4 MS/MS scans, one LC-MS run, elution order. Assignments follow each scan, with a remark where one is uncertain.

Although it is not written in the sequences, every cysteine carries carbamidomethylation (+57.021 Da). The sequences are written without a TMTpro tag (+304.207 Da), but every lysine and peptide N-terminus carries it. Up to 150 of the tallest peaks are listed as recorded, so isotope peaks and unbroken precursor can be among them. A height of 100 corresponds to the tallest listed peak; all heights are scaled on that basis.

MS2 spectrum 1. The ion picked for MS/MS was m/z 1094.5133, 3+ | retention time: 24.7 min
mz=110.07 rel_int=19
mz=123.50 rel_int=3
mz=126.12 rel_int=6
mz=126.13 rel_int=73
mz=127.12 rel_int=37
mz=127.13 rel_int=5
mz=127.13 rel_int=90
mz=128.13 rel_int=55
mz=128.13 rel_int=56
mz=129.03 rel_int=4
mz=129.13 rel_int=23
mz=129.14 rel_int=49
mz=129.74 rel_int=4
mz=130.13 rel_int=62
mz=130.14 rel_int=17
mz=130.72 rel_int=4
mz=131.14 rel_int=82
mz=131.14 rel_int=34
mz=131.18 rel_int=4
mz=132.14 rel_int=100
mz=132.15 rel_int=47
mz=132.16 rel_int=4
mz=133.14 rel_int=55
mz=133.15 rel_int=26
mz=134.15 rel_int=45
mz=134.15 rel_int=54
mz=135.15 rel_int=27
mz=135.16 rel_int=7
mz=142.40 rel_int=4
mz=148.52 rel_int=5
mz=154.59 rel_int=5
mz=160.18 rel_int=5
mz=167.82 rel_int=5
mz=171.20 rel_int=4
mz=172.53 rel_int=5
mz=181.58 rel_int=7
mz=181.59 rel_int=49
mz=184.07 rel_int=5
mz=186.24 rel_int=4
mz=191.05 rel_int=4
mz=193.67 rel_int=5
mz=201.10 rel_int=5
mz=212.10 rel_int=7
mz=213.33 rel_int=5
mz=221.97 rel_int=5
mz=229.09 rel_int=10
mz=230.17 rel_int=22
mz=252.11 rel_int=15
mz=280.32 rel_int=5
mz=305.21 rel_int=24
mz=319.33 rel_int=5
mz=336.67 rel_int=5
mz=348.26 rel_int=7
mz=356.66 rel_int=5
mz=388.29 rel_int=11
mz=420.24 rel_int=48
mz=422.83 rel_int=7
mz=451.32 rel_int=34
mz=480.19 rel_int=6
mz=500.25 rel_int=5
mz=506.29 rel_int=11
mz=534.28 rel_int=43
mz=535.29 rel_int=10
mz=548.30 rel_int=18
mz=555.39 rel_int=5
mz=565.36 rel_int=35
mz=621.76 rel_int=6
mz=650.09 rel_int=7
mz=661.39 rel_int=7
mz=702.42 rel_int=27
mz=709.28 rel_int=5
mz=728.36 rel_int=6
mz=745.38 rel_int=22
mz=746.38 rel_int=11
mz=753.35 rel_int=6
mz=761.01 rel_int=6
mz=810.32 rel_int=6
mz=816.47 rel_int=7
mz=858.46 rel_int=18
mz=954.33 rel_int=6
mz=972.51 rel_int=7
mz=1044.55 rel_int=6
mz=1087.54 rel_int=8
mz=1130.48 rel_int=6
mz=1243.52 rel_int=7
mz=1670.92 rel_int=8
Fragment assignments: 132.14 -> reporter ion | 127.13 -> reporter ion | 131.14 -> reporter ion | 126.13 -> reporter ion | 130.13 -> reporter ion | 128.13 -> reporter ion | 128.13 -> reporter ion | 133.14 -> reporter ion | 134.15 -> reporter ion | 129.14 -> reporter ion | 420.24 -> b1 | 132.15 -> reporter ion | 134.15 -> reporter ion | 534.28 -> b2 | 127.12 -> reporter ion | 565.36 -> y2 | 131.14 -> reporter ion | 451.32 -> y1 | 135.15 -> reporter ion | 702.42 -> y3 | 133.15 -> reporter ion | 305.21 -> whole tag | 129.13 -> reporter ion | 745.38 -> b4 | 110.07 -> imm H | 858.46 -> b5 | 130.14 -> reporter ion | 252.11 -> int NH | 506.29 -> a2 | 746.38 -> b4+i | 229.09 -> int NN | 535.29 -> b2+i | 1087.54 -> b7 | 972.51 -> b6 | 212.10 -> int NP | 816.47 -> y4 | 135.16 -> reporter ion | 1044.55 -> y6 | 480.19 -> int NNNH | 126.12 -> reporter ion | 728.36 -> b4-NH3 | 127.13 -> reporter ion | 201.10 -> int NN-CO
Shortlist: {"DNPNINN(+0.98)NNNHNNTNNNNNNHNK": 0.60, "DNPNINNNNNHNNTNNN(+0.98)NNNHNK": 0.05}
Neutral mass: 3280.518 Da

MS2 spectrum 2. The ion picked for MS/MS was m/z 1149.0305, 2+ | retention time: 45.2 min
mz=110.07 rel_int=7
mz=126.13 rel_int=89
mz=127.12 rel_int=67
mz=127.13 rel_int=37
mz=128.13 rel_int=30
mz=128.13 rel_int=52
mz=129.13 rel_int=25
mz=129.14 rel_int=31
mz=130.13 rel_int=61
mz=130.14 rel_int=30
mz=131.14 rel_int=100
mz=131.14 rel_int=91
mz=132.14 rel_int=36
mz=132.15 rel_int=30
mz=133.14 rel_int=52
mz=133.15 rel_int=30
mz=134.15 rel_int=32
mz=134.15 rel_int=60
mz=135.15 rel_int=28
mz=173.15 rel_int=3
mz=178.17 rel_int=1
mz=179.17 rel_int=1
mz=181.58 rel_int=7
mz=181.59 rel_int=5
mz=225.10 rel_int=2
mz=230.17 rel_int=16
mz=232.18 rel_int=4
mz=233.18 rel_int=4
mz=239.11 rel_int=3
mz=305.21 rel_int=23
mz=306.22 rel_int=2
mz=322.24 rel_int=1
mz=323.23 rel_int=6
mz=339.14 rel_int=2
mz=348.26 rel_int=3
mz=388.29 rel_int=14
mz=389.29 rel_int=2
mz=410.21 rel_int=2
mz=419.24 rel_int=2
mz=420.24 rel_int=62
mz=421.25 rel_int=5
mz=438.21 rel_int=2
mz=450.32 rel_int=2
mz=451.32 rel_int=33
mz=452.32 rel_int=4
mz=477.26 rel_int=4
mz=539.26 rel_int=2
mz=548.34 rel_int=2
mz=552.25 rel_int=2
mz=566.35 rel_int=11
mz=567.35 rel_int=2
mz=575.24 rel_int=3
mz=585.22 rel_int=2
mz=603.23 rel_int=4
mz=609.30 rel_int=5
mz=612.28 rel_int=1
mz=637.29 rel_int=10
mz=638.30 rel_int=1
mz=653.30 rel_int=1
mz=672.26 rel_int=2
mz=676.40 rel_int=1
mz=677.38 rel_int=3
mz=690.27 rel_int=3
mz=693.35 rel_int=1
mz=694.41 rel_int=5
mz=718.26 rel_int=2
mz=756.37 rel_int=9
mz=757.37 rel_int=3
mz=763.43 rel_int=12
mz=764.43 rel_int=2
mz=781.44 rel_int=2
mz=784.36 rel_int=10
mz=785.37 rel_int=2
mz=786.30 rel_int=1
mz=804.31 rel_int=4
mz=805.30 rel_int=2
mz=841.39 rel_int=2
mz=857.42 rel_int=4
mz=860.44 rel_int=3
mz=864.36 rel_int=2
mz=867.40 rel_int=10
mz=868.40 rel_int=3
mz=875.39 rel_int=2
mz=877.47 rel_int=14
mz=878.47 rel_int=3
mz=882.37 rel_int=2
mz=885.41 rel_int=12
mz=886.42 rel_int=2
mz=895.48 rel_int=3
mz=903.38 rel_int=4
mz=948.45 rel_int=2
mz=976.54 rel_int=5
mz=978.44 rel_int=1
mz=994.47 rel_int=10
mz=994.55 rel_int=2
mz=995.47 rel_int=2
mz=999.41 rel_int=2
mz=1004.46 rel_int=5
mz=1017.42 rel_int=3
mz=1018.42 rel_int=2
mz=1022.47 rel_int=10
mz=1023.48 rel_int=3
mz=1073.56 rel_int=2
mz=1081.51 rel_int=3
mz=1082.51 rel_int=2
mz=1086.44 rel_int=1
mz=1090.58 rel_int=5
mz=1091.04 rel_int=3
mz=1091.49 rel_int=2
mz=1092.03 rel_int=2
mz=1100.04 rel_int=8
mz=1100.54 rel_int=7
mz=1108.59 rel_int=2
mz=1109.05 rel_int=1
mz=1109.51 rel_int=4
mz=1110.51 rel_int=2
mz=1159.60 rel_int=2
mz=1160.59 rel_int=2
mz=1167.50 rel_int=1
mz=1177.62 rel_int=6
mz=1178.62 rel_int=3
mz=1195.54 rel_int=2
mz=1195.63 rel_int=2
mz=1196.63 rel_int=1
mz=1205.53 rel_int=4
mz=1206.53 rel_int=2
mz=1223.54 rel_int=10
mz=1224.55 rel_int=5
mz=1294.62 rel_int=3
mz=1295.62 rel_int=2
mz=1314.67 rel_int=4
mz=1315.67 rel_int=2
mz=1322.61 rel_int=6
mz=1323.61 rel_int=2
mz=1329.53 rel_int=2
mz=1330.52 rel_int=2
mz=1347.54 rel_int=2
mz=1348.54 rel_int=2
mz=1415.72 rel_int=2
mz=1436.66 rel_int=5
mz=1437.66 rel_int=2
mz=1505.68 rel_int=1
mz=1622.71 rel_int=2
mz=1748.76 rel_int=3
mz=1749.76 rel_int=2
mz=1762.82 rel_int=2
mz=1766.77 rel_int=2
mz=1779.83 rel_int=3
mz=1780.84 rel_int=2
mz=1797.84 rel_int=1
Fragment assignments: 131.14 -> reporter ion | 131.14 -> reporter ion | 126.13 -> reporter ion | 127.12 -> reporter ion | 420.24 -> b1 | 130.13 -> reporter ion | 134.15 -> reporter ion | 128.13 -> reporter ion | 133.14 -> reporter ion | 127.13 -> reporter ion | 132.14 -> reporter ion | 451.32 -> y1 | 134.15 -> reporter ion | 129.14 -> reporter ion | 130.14 -> reporter ion | 132.15 -> reporter ion | 133.15 -> reporter ion | 128.13 -> reporter ion | 135.15 -> reporter ion | 129.13 -> reporter ion | 305.21 -> whole tag | 877.47 -> y5-H2O | 763.43 -> y4-H2O | 566.35 -> y2 | 867.40 -> b5-H3PO4 | 784.36 -> b4 | 637.29 -> b3 | 756.37 -> a4 | 1100.04 -> precursor-H3PO4(2+) | 1100.54 -> precursor-H3PO4(2+)+i | 110.07 -> imm H | 1177.62 -> y8-H2O | 1090.58 -> y7-H2O | 1004.46 -> b6-H3PO4 | 694.41 -> y3 | 609.30 -> a3 | 421.25 -> b1+i | 976.54 -> y6-H2O | 1205.53 -> b8-H3PO4 | 1314.67 -> y9-H2O | 477.26 -> b2 | 452.32 -> y1+i | 1779.83 -> y13-H3PO4 | 677.38 -> y3-NH3 | 878.47 -> y5-H2O+i | 895.48 -> y5 | 1178.62 -> y8-H2O+i | 757.37 -> a4+i | 1748.76 -> b13-H3PO4 | 868.40 -> b5-H3PO4+i | 339.14 -> int HSN | 438.21 -> int HSNV | 785.37 -> b4+i | 781.44 -> y4 | 1108.59 -> y7 | 1780.84 -> y13-H3PO4+i | 1749.76 -> b13-H3PO4+i | 764.43 -> y4-H2O+i | 1315.67 -> y9-H2O+i | 1206.53 -> b8-H3PO4+i | 1091.49 -> b7-H3PO4 | 567.35 -> y2+i | 225.10 -> int HS | 1415.72 -> y10-H3PO4 | 1195.63 -> y8 | 306.22 -> whole tag+i | 994.55 -> y6 | 548.34 -> y2-H2O | 638.30 -> b3+i | 1505.68 -> b11-H3PO4 | 676.40 -> y3-H2O | 1196.63 -> y8+i
Shortlist: {"N(+0.98)GCFT(+79.97)HSNVNSQDK": 0.90}
Chemical formula: C80[13C]14H148N23[15N]4O35PS; Precursor mass error: +1.0 ppm; Protein: Oxidation resistance protein 1 (PF3D7_0919800, Q8I2V5); Protein positions: 861-874; Neutral mass: 2296.046 Da

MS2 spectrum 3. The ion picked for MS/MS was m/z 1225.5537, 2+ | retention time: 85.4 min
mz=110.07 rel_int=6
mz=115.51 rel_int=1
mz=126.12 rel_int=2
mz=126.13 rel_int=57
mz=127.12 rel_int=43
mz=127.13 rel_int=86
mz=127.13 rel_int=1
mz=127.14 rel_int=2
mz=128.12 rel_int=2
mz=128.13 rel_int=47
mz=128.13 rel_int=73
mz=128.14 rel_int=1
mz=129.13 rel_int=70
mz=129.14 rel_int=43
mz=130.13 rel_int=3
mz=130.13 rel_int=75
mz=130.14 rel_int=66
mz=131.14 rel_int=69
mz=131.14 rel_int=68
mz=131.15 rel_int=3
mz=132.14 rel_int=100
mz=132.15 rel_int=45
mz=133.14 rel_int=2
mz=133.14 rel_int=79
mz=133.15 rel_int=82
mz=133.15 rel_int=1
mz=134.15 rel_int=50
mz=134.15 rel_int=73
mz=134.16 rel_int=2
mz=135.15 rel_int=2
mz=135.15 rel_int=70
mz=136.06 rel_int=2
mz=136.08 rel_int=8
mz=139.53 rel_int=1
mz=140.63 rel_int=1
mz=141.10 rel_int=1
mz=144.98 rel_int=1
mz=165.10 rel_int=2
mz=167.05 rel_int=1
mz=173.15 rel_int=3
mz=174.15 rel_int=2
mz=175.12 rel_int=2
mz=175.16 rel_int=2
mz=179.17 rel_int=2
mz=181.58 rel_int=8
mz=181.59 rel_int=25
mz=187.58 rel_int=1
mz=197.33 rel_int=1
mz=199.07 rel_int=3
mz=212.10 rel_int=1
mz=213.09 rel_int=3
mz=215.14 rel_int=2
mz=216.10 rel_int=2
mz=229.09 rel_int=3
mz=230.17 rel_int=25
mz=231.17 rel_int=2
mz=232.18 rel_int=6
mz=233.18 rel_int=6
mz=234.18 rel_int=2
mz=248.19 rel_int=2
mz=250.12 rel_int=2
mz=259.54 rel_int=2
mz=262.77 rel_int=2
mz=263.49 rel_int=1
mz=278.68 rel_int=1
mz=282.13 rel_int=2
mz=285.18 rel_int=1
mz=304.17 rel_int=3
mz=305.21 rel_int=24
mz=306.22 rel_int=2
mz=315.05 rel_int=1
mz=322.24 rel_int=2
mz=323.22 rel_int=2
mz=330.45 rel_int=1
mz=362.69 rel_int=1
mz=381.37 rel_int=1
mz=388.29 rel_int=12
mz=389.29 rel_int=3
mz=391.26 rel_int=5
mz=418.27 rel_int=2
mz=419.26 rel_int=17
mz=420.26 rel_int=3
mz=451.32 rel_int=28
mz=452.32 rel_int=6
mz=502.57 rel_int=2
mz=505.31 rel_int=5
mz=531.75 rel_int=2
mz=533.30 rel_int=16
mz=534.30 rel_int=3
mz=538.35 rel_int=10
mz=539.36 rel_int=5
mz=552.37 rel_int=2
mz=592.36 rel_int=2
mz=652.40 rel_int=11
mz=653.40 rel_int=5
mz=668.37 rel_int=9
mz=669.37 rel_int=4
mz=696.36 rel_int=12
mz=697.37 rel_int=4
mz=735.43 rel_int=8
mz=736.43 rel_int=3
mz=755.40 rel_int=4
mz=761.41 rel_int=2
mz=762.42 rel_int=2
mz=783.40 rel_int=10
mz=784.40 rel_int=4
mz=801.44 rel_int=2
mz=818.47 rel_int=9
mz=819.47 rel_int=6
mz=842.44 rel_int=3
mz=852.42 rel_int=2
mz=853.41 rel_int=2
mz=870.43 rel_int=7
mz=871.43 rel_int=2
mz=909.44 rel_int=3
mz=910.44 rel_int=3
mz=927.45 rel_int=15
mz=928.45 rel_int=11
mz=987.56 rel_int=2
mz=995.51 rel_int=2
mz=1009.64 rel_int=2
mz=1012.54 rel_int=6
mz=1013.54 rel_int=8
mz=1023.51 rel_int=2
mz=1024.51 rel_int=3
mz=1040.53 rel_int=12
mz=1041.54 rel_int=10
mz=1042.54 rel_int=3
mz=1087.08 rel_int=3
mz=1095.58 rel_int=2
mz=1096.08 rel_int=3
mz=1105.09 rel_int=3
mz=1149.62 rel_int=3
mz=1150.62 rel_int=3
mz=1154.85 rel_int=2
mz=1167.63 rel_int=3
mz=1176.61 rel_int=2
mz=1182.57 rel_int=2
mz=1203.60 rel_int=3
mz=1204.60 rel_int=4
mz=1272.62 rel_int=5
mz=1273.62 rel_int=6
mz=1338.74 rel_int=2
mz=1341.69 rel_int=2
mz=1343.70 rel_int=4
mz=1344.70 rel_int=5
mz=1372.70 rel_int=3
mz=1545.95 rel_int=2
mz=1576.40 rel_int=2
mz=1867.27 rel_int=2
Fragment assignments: 132.14 -> reporter ion | 127.13 -> reporter ion | 133.15 -> reporter ion | 133.14 -> reporter ion | 130.13 -> reporter ion | 134.15 -> reporter ion | 128.13 -> reporter ion | 135.15 -> reporter ion | 129.13 -> reporter ion | 131.14 -> reporter ion | 131.14 -> reporter ion | 130.14 -> reporter ion | 126.13 -> reporter ion | 134.15 -> reporter ion | 128.13 -> reporter ion | 132.15 -> reporter ion | 127.12 -> reporter ion | 129.14 -> reporter ion | 451.32 -> y1 | 305.21 -> whole tag | 419.26 -> b1 | 533.30 -> b2 | 927.45 -> b6 | 1040.53 -> b7 | 696.36 -> b3 | 652.40 -> y3 | 928.45 -> b6+i | 538.35 -> y2 | 783.40 -> b4 | 1041.54 -> b7+i | 668.37 -> a3 | 136.08 -> imm Y | 735.43 -> y4-H3PO4 | 1013.54 -> a7+i | 870.43 -> b5 | 1012.54 -> a7 | 452.32 -> y1+i | 1273.62 -> b9-H3PO4+i | 1272.62 -> b9-H3PO4 | 391.26 -> a1 | 505.31 -> a2 | 539.36 -> y2+i | 653.40 -> y3+i | 669.37 -> a3+i | 1204.60 -> b8+i | 697.37 -> b3+i | 755.40 -> a4 | 784.40 -> b4+i | 420.26 -> b1+i | 1042.54 -> b7+2i | 534.30 -> b2+i | 1203.60 -> b8 | 910.44 -> b6-H2O+i | 842.44 -> a5 | 131.15 -> reporter ion | 130.13 -> reporter ion | 909.44 -> b6-H2O | 736.43 -> y4-H3PO4+i | 1024.51 -> b7-NH3+i | 135.15 -> reporter ion | 853.41 -> b5-H2O+i | 871.43 -> b5+i | 852.42 -> b5-H2O | 133.14 -> reporter ion | 1023.51 -> b7-NH3 | 128.12 -> reporter ion | 306.22 -> whole tag+i | 127.14 -> reporter ion | 126.12 -> reporter ion | 134.16 -> reporter ion | 128.14 -> reporter ion | 133.15 -> reporter ion | 127.13 -> reporter ion
Shortlist: {"NNYSSGIYS(+79.97)VM(+15.99)T(+79.97)NSK isolated at M+1": 0.99}
Chemical formula: C86[13C]14H161N21[15N]4O39P2S; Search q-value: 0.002; Protein: Splicing factor 3B subunit 2, putative (PF3D7_1461600, Q8IKL7); Protein positions: 498-512; Neutral mass: 2449.093 Da (M+1 peak)

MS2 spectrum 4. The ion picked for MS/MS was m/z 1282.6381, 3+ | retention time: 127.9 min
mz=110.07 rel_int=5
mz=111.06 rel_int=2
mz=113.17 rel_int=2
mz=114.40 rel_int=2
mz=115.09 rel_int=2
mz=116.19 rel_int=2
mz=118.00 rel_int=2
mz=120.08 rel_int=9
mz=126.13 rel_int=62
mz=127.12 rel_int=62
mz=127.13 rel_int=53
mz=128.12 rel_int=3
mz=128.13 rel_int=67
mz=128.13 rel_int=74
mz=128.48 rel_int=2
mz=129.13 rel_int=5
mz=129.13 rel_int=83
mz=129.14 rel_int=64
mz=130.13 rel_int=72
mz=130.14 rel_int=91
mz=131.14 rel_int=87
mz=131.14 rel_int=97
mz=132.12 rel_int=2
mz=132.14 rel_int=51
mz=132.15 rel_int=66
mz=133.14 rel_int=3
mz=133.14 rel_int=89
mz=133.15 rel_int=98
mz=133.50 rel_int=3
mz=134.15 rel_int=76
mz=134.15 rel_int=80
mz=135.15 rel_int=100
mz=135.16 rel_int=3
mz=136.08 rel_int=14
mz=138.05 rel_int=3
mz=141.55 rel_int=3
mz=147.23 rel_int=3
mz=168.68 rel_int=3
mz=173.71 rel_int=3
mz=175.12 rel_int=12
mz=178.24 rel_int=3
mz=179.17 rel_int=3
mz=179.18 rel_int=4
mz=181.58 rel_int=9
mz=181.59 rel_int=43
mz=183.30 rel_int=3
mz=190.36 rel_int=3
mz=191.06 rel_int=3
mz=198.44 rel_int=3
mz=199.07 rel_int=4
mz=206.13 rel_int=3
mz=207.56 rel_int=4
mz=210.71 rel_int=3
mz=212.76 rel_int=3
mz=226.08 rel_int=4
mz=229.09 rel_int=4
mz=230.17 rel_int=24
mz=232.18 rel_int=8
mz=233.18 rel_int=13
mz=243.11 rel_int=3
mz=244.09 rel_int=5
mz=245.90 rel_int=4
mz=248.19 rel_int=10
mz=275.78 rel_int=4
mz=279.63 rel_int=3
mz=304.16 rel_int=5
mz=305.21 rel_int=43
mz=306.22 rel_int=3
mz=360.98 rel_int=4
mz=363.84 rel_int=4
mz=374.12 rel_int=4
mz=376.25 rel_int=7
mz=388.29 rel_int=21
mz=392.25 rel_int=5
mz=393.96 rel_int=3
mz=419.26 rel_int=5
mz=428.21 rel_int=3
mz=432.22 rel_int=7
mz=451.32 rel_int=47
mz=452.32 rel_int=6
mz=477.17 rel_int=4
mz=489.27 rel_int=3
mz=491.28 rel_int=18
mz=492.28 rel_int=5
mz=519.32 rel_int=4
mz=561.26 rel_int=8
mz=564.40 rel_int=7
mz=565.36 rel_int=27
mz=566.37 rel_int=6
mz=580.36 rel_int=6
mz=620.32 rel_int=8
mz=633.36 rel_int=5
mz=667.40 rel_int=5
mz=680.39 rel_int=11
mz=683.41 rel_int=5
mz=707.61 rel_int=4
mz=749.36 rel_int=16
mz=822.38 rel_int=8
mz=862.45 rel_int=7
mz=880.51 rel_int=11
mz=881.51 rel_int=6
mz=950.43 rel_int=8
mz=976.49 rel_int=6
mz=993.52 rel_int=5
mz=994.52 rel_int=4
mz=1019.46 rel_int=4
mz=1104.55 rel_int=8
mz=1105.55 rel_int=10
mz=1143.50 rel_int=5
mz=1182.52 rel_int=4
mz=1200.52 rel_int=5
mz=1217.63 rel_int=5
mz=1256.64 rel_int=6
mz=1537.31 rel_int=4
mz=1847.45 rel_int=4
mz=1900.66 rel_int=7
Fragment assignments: 135.15 -> reporter ion | 133.15 -> reporter ion | 131.14 -> reporter ion | 130.14 -> reporter ion | 133.14 -> reporter ion | 131.14 -> reporter ion | 129.13 -> reporter ion | 134.15 -> reporter ion | 134.15 -> reporter ion | 128.13 -> reporter ion | 130.13 -> reporter ion | 128.13 -> reporter ion | 132.15 -> reporter ion | 129.14 -> reporter ion | 126.13 -> reporter ion | 127.12 -> reporter ion | 127.13 -> reporter ion | 132.14 -> reporter ion | 451.32 -> y1 | 305.21 -> whole tag | 565.36 -> y2 | 491.28 -> b2 | 749.36 -> b4 | 680.39 -> y3 | 880.51 -> y5 | 1105.55 -> b7+i | 120.08 -> imm F | 620.32 -> b3 | 1104.55 -> b7 | 862.45 -> b5 | 376.25 -> b1 | 452.32 -> y1+i | 976.49 -> b6 | 566.37 -> y2+i | 881.51 -> y5+i | 1256.64 -> y8 | 492.28 -> b2+i | 1217.63 -> b8 | 129.13 -> reporter ion | 374.12 -> int DEE | 128.12 -> reporter ion | 306.22 -> whole tag+i | 135.16 -> reporter ion | 133.14 -> reporter ion
Shortlist: {"ADEELNQIENKLS(+79.97)ESAENFDSLDNK isolated at M+1": 0.55, "ADEELNQIENKLSES(+79.97)AENFDSLDNK isolated at M+1": 0.40}
The site of the modification is ambiguous.
Protein: 26S proteasome regulatory subunit RPN7, putative (PF3D7_1129200, Q8II71); Protein positions: 81-105; Neutral mass: 3844.892 Da (M+1 peak)

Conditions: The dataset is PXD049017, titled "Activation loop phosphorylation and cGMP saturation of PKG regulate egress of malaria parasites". The material is from Plasmodium falciparum 3D7. Recorded for this sample: strain: 3D7; material: schizonts; treatment: compound 2 for 2 h then washout for 15 min; extract: phosphopeptides (SMOAC TiO2 and Fe-NTA), high pH reversed-phase fraction; tmt mix: PKG-GFP control, pkg T695A and pkg T695E lines (rapamycin treated), 3 biological x 2 technical replicates; fraction: 4. Digestion protease: trypsin. Data were collected with HCD fragmentation on Orbitrap Eclipse.